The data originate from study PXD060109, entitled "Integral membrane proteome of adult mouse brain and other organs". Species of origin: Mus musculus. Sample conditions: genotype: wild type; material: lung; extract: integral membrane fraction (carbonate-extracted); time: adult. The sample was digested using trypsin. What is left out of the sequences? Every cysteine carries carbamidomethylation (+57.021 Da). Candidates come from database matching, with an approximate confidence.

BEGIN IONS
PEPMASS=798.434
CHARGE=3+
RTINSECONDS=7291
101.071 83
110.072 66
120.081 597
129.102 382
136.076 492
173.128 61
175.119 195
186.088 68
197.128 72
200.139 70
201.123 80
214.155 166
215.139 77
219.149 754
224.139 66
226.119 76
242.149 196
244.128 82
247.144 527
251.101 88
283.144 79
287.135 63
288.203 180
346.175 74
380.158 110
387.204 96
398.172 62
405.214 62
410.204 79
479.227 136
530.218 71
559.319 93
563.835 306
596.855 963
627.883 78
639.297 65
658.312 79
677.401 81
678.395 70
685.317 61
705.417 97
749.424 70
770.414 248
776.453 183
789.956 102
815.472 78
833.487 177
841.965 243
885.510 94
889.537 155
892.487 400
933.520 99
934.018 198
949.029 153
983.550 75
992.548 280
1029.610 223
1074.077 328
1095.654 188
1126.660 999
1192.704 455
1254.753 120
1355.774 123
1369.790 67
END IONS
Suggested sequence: VFYSITGQGADKPPVGVFIIER (0.99)
Mods: none; Chemical formula: C112H173N27O31; Explained intensity: 59%; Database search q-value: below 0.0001; Taxon: Mus musculus; Observed mass: 2392.280 Da; Residues the ladder does not order: V1-F2, G7-Q8, G9-A10, P14-V15, G16-V17, F18-E21
Ion assignments:
* 175.119 = y1
* 677.401 = y5
* 833.487 = y7
* 1029.610 = y9
* 1126.660 = y10
* 563.835 = y10^2+
* 1254.753 = y11
* 627.883 = y11^2+
* 1369.790 = y12
* 749.424 = y14^2+
* 841.965 = y16^2+
* 892.487 = y17^2+
* 949.029 = y18^2+
* 992.548 = y19^2+
* 1074.077 = y20^2+
* 247.144 = b2
* 410.204 = b3
* 287.135 = y2-NH3
* 815.472 = y7-H2O
* 479.227 = b4-H2O
* 219.149 = a2
* 173.128 = int SI-CO
* 186.088 = int GQ
* 197.128 = int PV
* 201.123 = int SI
* 215.139 = int IT
* 244.128 = int DK
* 251.101 = int YS
* 380.158 = int FYS-H2O
* 398.172 = int FYS
* 101.071 = Imm-Q
* 120.081 = Imm-F
* 136.076 = Imm-Y
Probable co-eluting peptide: QIYPPINVLPSLSR [z=2] - b2 242.149, b3 405.214, y5 559.319, y8 885.510, y10 1095.654, y11 1192.704, y12 1355.774